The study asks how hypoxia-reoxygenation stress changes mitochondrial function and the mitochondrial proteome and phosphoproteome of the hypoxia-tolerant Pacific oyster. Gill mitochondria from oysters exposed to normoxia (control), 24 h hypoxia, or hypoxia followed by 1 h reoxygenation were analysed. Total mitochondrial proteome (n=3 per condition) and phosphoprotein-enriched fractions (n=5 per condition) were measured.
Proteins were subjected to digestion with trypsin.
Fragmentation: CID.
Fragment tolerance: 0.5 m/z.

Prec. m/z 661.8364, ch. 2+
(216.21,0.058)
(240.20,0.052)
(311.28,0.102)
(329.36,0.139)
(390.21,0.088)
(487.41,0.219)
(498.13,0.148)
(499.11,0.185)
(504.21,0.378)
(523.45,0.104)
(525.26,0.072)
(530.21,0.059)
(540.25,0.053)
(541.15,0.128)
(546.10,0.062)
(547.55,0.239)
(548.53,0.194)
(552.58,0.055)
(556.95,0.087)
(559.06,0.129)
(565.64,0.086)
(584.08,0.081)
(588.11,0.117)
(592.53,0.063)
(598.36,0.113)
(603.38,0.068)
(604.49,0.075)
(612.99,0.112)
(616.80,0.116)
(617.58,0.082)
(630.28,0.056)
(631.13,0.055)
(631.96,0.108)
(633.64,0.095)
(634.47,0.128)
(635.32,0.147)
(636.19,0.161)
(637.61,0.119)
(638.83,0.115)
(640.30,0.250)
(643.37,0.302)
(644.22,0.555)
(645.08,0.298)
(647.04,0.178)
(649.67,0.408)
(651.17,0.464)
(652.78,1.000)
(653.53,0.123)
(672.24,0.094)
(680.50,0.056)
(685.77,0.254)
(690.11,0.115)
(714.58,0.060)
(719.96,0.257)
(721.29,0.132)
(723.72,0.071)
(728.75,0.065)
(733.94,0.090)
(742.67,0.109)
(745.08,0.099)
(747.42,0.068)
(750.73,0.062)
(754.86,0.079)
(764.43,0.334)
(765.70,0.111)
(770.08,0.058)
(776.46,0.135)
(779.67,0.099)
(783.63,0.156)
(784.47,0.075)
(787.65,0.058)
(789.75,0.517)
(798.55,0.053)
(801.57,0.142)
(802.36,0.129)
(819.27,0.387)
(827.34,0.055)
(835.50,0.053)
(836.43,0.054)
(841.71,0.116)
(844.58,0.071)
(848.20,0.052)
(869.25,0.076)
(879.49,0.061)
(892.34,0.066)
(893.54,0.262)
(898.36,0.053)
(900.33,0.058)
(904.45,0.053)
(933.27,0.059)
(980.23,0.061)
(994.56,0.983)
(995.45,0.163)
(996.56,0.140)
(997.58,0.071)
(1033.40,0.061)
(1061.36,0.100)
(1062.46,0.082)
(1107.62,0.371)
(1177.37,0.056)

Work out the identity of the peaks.
216.21  b2
311.28  b3-H2O
329.36  b3
390.21  y3
504.21  y4
541.15  b5-H2O
651.17  y5
652.78  precursor-H2O++
672.24  b6
747.42  y6-NH3
764.43  y6
801.57  b7-H2O
819.27  b7
893.54  y7
994.56  y8
995.45  y8 isotope
1107.62  y9

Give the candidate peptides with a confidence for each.
NTITELFNENK
Est. probability: 99%